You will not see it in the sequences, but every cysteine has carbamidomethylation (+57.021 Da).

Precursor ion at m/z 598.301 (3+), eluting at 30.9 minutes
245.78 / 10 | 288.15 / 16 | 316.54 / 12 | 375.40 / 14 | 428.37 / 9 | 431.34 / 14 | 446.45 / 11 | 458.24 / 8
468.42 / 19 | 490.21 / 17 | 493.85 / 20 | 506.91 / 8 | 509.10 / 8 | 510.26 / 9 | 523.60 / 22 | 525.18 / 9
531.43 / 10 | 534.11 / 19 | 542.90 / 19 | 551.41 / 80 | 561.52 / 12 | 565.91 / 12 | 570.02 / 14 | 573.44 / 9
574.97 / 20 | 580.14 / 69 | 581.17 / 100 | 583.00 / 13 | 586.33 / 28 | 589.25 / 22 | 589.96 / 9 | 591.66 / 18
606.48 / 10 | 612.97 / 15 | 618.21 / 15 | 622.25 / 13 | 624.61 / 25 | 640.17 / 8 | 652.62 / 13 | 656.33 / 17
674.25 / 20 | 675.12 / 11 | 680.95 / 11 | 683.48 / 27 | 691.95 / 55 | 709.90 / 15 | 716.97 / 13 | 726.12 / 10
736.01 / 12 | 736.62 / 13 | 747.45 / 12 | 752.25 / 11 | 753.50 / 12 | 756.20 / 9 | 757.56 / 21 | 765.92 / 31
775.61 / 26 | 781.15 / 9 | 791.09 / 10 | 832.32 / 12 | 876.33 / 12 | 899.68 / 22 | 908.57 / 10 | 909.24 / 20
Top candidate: DKVFTTPQEDWAISR - 0.99
Modified residues: none
Elemental formula: C80H121N21O26
Theoretical neutral mass: 1791.8792 Da
Share of listed intensity explained: 27%
Organism: Akkermansia muciniphila
Observed mass: 1791.881 Da
Residues the ladder does not order: D1-K2, P7-Q8, W11-A12, I13-R15
Annotated peaks: 747.45 is y(6), 876.33 is y(7) +E, 551.41 is y(9)^2+ +PQ, 652.62 is y(11)^2+ +TT, 726.12 is y(12)^2+ +F, 775.61 is y(13)^2+ +V, 490.21 is b(4), 245.78 is b(4)^2+, 581.17 is b(10)^2+, 709.90 is b(12)^2+ +WA, 674.25 is b(11)^2+ or b(6)-H2O

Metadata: Taxon: Akkermansia muciniphila ATCC BAA-835. Sample conditions: strain: Muc T (ATCC BAA-835); material: cells; genotype: wild type; medium: basal medium with 0.5% purified mucin; time: 15 h. The digest was prepared with trypsin. Acquisition: CID on LTQ Orbitrap. Low-resolution MS/MS; allow 0.5 m/z on fragment masses.